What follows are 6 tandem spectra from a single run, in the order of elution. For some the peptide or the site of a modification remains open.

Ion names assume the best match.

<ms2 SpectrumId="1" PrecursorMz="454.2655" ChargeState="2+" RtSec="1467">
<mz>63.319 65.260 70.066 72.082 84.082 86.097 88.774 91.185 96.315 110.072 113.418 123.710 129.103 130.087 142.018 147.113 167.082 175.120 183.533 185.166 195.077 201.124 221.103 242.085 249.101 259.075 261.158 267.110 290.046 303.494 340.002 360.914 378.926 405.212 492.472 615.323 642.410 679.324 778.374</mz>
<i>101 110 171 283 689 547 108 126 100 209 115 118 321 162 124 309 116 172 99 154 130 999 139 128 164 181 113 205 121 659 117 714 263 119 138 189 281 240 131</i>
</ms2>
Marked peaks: no ion series assigned
Top candidate: no confident match
Observed mass: 906.516 Da

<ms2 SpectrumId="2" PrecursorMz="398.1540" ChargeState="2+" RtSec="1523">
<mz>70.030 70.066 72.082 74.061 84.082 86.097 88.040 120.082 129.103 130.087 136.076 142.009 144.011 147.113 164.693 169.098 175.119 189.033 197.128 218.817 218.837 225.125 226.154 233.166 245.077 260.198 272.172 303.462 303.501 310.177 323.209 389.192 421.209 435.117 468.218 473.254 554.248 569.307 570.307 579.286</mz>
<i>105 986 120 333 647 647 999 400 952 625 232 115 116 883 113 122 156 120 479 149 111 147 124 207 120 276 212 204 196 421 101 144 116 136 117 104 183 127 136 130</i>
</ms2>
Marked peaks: no ion series assigned
Top candidate: none found
Observed mass: 794.293 Da

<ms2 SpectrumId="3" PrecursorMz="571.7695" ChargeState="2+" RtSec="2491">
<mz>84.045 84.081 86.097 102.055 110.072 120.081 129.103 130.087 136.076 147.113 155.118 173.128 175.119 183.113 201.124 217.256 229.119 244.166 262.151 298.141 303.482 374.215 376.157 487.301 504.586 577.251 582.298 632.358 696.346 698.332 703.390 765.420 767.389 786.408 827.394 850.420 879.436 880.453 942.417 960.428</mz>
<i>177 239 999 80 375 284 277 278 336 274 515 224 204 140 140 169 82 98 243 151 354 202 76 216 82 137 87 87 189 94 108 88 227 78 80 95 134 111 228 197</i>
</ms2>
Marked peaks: 86.097 = immonium L/I, 120.081 = immonium F, 175.119 = y1, 201.124 = a2, 229.119 = b2, 376.157 = b3, 582.298 = y4, 696.346 = y5, 703.390 = y6-CH4SO, 767.389 = y6, 850.420 = y7-CH4SO
Top candidate: LDM(ox)ANFM(ox)LR, medium, 75%
Observed mass: 1141.524 Da

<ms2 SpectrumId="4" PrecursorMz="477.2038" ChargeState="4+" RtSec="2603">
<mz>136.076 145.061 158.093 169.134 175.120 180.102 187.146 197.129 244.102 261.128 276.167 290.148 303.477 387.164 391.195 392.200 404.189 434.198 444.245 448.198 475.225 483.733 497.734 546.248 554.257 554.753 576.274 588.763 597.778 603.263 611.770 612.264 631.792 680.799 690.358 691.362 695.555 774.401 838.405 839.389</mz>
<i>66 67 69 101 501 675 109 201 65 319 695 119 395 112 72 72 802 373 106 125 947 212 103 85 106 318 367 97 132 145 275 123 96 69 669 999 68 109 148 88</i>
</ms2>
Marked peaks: no ion series assigned
Top candidate: unidentified
Observed mass: 1904.786 Da

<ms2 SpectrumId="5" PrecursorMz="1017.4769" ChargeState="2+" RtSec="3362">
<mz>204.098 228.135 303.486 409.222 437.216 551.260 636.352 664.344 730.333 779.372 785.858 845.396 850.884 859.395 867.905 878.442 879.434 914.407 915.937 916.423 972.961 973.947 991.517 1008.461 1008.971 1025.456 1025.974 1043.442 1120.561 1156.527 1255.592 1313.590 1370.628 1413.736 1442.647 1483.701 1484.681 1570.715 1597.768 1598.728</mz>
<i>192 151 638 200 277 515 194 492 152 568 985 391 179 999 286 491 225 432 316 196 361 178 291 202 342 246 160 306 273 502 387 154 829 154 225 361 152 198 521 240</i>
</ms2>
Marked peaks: no ion series assigned
Top candidate: unknown
Observed mass: 2032.939 Da

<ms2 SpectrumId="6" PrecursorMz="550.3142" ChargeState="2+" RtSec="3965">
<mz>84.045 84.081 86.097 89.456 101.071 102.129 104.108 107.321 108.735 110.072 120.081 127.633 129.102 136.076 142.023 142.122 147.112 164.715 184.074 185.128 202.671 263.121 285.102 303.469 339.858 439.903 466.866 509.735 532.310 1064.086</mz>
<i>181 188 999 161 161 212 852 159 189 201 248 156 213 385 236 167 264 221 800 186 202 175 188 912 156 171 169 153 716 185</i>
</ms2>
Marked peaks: no ion series assigned
Top candidate: unknown
Observed mass: 1098.614 Da

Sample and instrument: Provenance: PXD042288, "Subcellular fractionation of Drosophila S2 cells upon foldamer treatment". The sample under study is from Drosophila melanogaster. The sample: material: cultured cells; medium: Schneider's Drosophila medium; time: 48 h. Enzyme: trypsin. How were the spectra acquired? On Q Exactive HF, using HCD.